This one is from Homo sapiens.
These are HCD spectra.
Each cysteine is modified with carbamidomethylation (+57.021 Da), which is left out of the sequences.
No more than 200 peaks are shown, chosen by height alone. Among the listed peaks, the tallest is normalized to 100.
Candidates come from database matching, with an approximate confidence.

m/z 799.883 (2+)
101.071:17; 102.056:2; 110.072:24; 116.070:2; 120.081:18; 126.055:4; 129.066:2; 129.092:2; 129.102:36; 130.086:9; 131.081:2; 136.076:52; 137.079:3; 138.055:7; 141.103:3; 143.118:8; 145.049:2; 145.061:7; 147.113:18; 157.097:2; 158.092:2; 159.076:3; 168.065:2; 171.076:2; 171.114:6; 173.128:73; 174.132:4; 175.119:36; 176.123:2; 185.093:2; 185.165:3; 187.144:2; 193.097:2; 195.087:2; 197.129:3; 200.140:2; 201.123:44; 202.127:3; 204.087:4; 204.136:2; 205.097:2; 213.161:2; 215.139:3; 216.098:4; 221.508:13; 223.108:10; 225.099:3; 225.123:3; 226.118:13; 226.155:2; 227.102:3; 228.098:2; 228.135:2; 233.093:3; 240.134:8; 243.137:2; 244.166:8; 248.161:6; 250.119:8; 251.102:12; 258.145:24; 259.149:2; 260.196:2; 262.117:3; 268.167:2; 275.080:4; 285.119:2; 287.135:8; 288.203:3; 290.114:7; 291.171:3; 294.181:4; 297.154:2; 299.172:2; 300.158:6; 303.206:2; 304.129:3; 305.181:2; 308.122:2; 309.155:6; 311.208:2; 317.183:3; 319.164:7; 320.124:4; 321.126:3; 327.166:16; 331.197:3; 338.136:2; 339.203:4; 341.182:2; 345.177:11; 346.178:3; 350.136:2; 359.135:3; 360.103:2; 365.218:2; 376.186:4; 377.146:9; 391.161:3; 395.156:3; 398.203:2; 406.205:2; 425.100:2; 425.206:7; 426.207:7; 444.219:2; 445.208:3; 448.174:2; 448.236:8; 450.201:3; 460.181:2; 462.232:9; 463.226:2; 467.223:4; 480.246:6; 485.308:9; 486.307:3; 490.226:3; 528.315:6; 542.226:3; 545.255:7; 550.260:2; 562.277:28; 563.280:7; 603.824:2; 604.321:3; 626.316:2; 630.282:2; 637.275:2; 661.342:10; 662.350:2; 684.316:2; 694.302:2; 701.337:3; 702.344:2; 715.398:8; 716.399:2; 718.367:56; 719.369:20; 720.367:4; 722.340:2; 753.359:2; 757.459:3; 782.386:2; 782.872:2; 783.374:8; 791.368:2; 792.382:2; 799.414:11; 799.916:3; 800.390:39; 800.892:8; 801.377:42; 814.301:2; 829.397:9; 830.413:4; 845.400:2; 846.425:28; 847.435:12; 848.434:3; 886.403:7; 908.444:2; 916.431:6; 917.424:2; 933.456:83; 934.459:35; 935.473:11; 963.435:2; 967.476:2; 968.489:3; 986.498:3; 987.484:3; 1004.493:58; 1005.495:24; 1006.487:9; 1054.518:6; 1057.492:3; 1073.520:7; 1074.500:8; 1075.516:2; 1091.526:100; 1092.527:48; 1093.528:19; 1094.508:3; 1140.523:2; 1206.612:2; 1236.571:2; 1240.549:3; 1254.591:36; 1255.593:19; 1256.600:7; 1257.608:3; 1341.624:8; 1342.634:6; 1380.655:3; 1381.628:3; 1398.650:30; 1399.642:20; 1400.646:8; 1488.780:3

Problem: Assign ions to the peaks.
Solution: 175.119 y_1 | 288.203 y_2 | 448.236 y_3 | 562.277 y_4 | 661.342 y_5 | 718.367 y_6 | 846.425 y_7 | 933.456 y_8 | 1004.493 y_9 | 1091.526 y_10 | 1254.591 y_11 | 1341.624 y_12 | 1398.650 y_13 | 201.123 b_2 | 258.145 b_3 | 345.177 b_4 | 158.092 y_1-NH3 | 545.255 y_4-NH3 | 701.337 y_6-NH3 | 829.397 y_7-NH3 | 916.431 y_8-NH3 | 1073.520 y_10-H2O | 1074.500 y_10-NH3 | 1236.571 y_11-H2O | 1381.628 y_13-NH3 | 240.134 b_3-H2O | 327.166 b_4-H2O | 490.226 b_5-H2O | 173.128 a_2 | 317.183 a_4 | 791.368 p-NH3^2 | 129.102 internal GV-CO | 131.081 internal SA-CO | 143.118 internal LG-CO | 145.061 internal GS | 157.097 internal GV | 159.076 internal SA | 171.114 internal LG | 216.098 internal SQ | 223.108 internal SY-CO | 233.093 internal SY-H2O | 251.102 internal SY | 275.080 internal NC | 287.135 internal ASQ | 290.114 internal GSY-H2O | 308.122 internal GSY | 320.124 internal SYS-H2O | 338.136 internal SYS | 395.156 internal GSYS | 101.071 Imm-Q | 136.076 Imm-Y | 137.079 Imm-Y isotope | 174.132 a_2 isotope | 176.123 y_1 isotope | 202.127 b_2 isotope | 259.149 b_3 isotope | 346.178 b_4 isotope | 563.280 y_4 isotope | 662.350 y_5 isotope | 702.344 y_6-NH3 isotope | 719.369 y_6 isotope | 720.367 y_6 2nd isotope | 847.435 y_7 isotope | 848.434 y_7 2nd isotope | 934.459 y_8 isotope | 1005.495 y_9 isotope | 1092.527 y_10 isotope | 1093.528 y_10 2nd isotope | 1255.593 y_11 isotope | 1256.600 y_11 2nd isotope | 1257.608 y_11 3rd isotope | 1342.634 y_12 isotope | 1399.642 y_13 isotope | 1400.646 y_13 2nd isotope

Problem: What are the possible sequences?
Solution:
1) SLGSYSASQGVNCIR: 99%

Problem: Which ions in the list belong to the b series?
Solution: b2, b3 and b4.

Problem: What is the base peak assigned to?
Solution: m/z 1091.526 is assigned as y_10, that is, the last 10 residues (SASQGVNCIR), charge 1+.